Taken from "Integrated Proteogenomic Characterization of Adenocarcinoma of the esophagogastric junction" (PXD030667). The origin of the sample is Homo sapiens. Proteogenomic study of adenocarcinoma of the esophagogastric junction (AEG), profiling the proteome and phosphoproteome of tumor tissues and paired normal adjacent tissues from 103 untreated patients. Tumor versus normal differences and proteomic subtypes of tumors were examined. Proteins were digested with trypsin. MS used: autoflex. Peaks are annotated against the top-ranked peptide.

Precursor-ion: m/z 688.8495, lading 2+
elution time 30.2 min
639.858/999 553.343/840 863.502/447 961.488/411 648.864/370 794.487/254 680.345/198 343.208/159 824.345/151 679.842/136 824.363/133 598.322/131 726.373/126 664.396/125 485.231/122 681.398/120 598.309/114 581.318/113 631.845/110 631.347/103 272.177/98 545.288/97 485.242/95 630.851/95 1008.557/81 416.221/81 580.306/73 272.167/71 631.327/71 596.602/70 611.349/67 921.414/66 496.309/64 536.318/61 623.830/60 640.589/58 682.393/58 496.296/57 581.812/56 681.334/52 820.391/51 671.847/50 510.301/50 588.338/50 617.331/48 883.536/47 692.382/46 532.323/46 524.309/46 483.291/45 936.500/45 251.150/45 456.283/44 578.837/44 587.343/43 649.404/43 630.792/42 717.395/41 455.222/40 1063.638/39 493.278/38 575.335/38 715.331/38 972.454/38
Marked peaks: prec-H3PO4²⁺ at 639.858 | y5 at 553.343 | y8-H3PO4 at 863.502 | y8 at 961.488 | y7 at 794.487 | prec-NH3²⁺ at 680.345 | y3 at 343.208 | prec-H2O²⁺ at 679.842 | b7 at 824.363 | b6-H3PO4 at 598.322 | b7-H3PO4 at 726.373 | b5-H3PO4 at 485.231 | y6 at 681.398 | y11²⁺ isotope at 631.845 | y11²⁺ at 631.347 | y9²⁺ at 545.288 | b4 at 416.221 | y2 at 272.167 | b8 at 921.414 | y9-H3PO4²⁺ at 496.309 | y5-NH3 at 536.318 | b9-H3PO4 at 936.500
Suggested sequence: DTAKS(ph)LQPLAPR [99%]
Modifications: phosphorylation on S5
Intensity explained: 62%
Bonds covered: 9 of 11
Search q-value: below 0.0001
From protein: Major vault protein (MVP, Q14764)
Location: 441-452
Species: Homo sapiens
Precursor neutral mass: 1375.684 Da
Stretches of unproven order: T2-A3, P11-R12